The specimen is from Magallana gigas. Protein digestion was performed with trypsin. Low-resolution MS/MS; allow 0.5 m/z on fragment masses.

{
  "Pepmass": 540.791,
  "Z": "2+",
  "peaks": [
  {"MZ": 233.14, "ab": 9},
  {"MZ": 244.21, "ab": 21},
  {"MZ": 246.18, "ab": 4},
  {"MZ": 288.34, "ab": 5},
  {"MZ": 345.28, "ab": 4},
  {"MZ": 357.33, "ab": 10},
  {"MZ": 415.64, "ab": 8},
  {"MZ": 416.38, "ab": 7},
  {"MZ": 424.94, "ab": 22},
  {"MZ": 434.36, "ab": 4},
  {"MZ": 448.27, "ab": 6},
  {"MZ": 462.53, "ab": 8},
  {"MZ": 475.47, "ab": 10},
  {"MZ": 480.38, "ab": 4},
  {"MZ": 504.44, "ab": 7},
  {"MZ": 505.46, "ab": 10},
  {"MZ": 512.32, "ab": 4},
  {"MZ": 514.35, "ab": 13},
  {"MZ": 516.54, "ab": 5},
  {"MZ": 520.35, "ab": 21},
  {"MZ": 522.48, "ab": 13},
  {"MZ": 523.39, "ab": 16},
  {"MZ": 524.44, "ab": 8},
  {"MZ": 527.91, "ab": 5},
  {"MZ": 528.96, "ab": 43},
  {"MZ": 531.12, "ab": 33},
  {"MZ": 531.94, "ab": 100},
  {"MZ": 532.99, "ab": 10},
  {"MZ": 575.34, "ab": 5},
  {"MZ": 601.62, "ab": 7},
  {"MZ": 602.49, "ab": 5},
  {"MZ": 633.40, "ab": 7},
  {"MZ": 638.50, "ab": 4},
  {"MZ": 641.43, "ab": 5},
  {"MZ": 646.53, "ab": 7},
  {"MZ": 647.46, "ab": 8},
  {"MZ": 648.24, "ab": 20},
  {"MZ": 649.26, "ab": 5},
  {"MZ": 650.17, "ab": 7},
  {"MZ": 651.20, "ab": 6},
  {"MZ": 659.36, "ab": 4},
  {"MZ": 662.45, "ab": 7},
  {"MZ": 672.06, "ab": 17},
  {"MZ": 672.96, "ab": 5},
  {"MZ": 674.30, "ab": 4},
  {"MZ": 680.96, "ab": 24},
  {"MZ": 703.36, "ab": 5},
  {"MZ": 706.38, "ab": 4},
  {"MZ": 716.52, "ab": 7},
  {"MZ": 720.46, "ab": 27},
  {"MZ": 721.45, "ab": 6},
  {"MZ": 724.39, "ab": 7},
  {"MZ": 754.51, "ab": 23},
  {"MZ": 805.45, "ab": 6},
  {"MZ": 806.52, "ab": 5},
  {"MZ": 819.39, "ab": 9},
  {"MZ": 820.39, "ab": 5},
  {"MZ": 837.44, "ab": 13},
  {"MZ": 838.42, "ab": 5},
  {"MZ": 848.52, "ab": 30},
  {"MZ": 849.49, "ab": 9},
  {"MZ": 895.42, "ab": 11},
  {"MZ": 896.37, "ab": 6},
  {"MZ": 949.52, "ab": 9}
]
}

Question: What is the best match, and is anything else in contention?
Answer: MTQSIYIPK
Reliability: firm, 99%

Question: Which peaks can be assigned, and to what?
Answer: 233.14 (b_2) | 244.21 (y_2) | 357.33 (y_3) | 424.94 (y_7 2+) | 448.27 (b_4) | 475.47 (y_8 2+) | 520.35 (y_4) | 531.94 (parent-H2O 2+) | 633.40 (y_5) | 706.38 (b_6-H2O) | 720.46 (y_6) | 721.45 (y_6 isotope) | 724.39 (b_6) | 819.39 (b_7-H2O) | 837.44 (b_7) | 838.42 (b_7 isotope) | 848.52 (y_7) | 849.49 (y_7 isotope) | 949.52 (y_8)

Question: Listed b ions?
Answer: b2, b4, b6 and b7.

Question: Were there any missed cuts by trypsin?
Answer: No site was missed.

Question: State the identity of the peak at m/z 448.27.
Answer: The signal at m/z 448.27 corresponds to b_4, namely the first 4 residues (MTQS), charge 1+.